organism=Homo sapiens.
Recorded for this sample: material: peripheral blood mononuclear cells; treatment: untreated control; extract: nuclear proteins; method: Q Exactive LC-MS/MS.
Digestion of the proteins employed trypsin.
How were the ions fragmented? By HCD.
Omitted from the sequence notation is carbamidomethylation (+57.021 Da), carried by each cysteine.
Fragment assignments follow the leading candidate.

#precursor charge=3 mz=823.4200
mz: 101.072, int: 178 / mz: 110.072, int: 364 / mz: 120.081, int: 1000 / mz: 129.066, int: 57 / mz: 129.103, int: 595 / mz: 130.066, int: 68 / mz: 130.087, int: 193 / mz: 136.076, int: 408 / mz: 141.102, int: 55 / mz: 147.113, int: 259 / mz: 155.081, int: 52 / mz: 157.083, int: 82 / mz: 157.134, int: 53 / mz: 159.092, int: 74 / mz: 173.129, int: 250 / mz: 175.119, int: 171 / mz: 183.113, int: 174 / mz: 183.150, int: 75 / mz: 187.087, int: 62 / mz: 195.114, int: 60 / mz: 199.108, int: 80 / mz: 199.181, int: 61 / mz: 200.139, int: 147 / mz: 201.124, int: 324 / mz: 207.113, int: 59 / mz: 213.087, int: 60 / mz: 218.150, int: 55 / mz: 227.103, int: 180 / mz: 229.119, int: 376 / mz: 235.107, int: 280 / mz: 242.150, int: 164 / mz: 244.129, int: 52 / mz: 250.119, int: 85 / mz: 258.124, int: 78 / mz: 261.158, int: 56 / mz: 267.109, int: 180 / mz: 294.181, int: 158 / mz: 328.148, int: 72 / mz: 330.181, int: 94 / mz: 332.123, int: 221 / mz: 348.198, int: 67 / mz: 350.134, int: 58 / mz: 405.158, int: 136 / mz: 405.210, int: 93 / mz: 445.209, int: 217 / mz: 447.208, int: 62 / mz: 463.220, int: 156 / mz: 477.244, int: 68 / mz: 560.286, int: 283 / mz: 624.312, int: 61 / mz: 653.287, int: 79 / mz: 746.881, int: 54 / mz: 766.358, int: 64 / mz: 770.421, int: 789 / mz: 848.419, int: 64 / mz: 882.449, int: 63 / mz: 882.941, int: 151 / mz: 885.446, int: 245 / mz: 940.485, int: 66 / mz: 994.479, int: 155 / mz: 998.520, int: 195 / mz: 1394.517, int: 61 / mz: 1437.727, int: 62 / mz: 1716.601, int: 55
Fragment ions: {"147.11": "y1", "294.18": "y2", "560.29": "y4", "770.42": "y6", "885.45": "y7", "998.52": "y8", "1437.73": "y13", "882.94": "y16^2", "229.12": "b2", "463.22": "b4", "129.10": "y1-18", "130.09": "y1-17", "405.21": "y3-18", "445.21": "b4-18", "201.12": "a2", "348.20": "a3", "155.08": "internal GP", "199.11": "internal PE-28", "207.11": "internal FS-28", "213.09": "internal DP", "227.10": "internal PE", "235.11": "internal FS", "242.15": "internal LQ", "267.11": "internal HE", "328.15": "internal PET", "332.12": "internal DFS-18", "350.13": "internal DFS", "477.24": "internal PIHE", "624.31": "internal PIHEF", "101.07": "immonium Q", "110.07": "immonium H", "120.08": "immonium F"}
Shortlist:
  LDFSLQPETGPGN[Deamidated]LIDPIHEFK, probability 65%
  LDFSLQPETGPGNLIDPIHEFK picked at isotope +1, probability 20%
Deamidation and a 13C precursor both add about 1 Da.
Protein's organism: Homo sapiens | Neutral mass: 2467.238 Da